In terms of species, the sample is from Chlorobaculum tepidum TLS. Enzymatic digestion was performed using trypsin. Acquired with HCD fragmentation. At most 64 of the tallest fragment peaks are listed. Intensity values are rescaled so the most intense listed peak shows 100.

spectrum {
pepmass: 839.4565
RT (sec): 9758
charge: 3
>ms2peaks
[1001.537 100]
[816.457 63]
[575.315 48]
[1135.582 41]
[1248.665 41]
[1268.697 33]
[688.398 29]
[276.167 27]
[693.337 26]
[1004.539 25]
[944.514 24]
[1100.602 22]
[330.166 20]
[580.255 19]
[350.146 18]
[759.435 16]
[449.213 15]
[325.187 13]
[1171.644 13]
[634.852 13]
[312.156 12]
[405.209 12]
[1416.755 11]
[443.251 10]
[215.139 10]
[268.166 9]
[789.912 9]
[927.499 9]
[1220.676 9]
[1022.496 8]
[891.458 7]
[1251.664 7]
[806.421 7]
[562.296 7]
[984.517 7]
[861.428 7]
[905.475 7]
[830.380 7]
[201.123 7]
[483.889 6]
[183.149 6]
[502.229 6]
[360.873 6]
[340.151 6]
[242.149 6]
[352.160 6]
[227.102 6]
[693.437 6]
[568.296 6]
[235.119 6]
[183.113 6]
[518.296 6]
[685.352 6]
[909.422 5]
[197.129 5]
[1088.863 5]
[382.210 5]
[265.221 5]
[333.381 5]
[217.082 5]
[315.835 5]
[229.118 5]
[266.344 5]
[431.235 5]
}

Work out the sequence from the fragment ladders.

The precursor at m/z 839.4565, charge 3+, has a neutral mass of 2515.348 Da.

We read the y series from the C-terminus, starting from water plus a proton (19.018):
y2 276.167: +257.149 = possibly E + K, or R + T
y3 405.209: +129.042 = E
y4 518.296: +113.087 = L/I
y5 575.315: +57.019 = G
y6 688.398: +113.083 = L/I
y7 759.435: +71.037 = A
y8 816.457: +57.022 = G
y9 944.514: +128.057 = Q
y10 1001.537: +57.023 = G
y11 1100.602: +99.065 = V
y12 1171.644: +71.042 = A
y13 1268.697: +97.053 = P
From: last y ion; to: whole peptide (MH+); difference: 1247.66 = a gap (residues unknown)

b ions: N-terminus first, starting mass one proton (1.007):
b2 201.123: +200.116 = possibly L/I + S, or T + V
b3 330.166: +129.043 = E
b4 443.251: +113.085 = L/I
b? 905.475: +462.224 = a gap (residues unknown)
b? 1004.539: +99.064 = V
b? 1135.582: +131.043 = M
b? 1248.665: +113.083 = L/I
b? 1416.755: +168.090 = possibly A + P

So far the sequence reads <gap 200.116>EL<gap 462.224>VMLPAVGQGALGLE<gap 257.149>, with masses in place of the unread parts. L = Leu or Ile.

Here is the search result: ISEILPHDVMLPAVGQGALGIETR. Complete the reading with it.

200.116 = IS (calculated 200.116)
462.224 = LPHD (calculated 462.223)
257.149 = TR (calculated 257.149)
Its calculated mass is 2515.347 Da, and the precursor gives 2515.348.

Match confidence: 99%
Peak identities: y10 1001.537 | y8 816.457 | y5 575.315 | b10 1135.582 | b11 1248.665 | y13 1268.697 | y6 688.398 | y2 276.167 | int(PHDVML) 693.337 | b9 1004.539 | y9 944.514 | y11 1100.602 | b3 330.166 | int(PHDVM) 580.255 | int(PHD) 350.146 | y7 759.435 | int(PHDV) 449.213 | int(PAVG) 325.187 | y12 1171.644 | y13²⁺ 634.852 | b3-H2O 312.156 | y3 405.209 | b13 1416.755 | b4 443.251 | int(PAV) 268.166 | a11 1220.676 | y13-NH3 1251.664 | y10-NH3 984.517 | b8 905.475 | b2 201.123 | int(GAL) 242.149 | int(HDV) 352.160 | b10²⁺ 568.296 | int(PH) 235.119 | b2-H2O 183.113 | y4 518.296 | int(SE) 217.082